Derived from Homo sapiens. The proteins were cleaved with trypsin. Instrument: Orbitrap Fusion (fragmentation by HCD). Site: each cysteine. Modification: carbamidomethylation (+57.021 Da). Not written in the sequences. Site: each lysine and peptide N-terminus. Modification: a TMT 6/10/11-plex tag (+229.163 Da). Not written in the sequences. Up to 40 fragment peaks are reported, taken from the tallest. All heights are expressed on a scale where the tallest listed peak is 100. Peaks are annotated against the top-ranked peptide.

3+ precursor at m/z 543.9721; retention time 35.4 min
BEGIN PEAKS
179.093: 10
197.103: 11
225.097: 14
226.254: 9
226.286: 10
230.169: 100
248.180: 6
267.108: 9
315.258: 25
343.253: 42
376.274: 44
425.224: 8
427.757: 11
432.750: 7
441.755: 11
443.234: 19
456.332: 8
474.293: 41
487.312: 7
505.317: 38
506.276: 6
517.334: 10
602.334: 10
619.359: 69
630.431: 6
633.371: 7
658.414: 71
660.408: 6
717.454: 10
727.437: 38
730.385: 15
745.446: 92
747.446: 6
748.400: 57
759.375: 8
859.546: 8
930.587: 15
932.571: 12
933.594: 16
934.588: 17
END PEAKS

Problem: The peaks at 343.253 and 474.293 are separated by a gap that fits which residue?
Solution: For a gap of 131.040, the match is methionine (M), with residue mass 131.040.

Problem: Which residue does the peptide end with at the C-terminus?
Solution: Lysine (K)

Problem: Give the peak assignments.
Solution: y1 +K (376.274), y2 +E (505.317), y3 +N (619.359), y4 +E (748.400), y5++ +H (443.234), b1 +L (343.253), b2 +M (474.293), b4 +AL (658.414), b5 +S (745.446), b6++ +H (441.755), b7++ +E (506.276), y3-NH3 (602.334), y4-H2O (730.385), b5-H2O (727.437), b6-H2O++ (432.750), a1 (315.258), a3 (517.334), a5 (717.454), internal SH-CO (197.103), internal SH (225.097), internal HE (267.108), intact tag (230.169)

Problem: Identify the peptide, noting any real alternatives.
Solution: LMALSHENEK
P(correct): 99%

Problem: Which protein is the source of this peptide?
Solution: Optineurin (OPTN, Q96CV9), residues 97 to 106.

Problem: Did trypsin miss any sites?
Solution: Zero.